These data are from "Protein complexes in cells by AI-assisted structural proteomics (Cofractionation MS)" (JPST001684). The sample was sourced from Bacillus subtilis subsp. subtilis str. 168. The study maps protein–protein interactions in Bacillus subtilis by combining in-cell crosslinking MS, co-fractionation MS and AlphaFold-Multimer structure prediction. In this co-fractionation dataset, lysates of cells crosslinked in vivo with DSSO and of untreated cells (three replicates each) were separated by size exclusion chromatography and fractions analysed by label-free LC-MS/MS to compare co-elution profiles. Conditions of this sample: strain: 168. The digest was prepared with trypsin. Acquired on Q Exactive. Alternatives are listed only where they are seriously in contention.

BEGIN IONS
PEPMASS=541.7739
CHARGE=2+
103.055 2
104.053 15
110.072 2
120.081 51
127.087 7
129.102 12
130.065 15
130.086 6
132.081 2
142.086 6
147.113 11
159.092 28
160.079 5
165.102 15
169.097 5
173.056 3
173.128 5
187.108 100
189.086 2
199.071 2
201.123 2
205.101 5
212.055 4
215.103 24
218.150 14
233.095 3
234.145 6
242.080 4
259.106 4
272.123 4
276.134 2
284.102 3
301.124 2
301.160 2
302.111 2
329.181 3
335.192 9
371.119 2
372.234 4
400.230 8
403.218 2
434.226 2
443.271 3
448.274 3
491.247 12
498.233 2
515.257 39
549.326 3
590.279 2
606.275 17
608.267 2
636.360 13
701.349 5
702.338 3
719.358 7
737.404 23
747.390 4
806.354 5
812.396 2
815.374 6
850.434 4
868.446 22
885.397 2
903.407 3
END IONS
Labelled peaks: 147.113 (y1+ +K), 234.145 (y2+ +S), 335.192 (y3+ +T), 448.274 (y4+ +L), 549.326 (y5+ +T), 636.360 (y6+ +S), 737.404 (y7+ +T), 868.446 (y8+ +M), 215.103 (b2+ +DV), 129.102 (y1-H2O+), 130.086 (y1-NH3+), 850.434 (y8-H2O+), 187.108 (a2+), 189.086 (internal-TS), 205.101 (internal-MT-CO), 233.095 (internal-MT), 403.218 (internal-TSTL), 104.053 (immonium M)
Proposed sequence: DVMTSTLTSK
P(correct): 99%
Modifications: none
Formula: C44H79N11O18S
Monoisotopic mass: 1081.5325 Da
Explained intensity: 45%
Bonds covered: 8 of 9
Protein match: Phosphate acyltransferase (plsX, P71018)
Position in protein: 248-257
Neutral mass: 1081.533 Da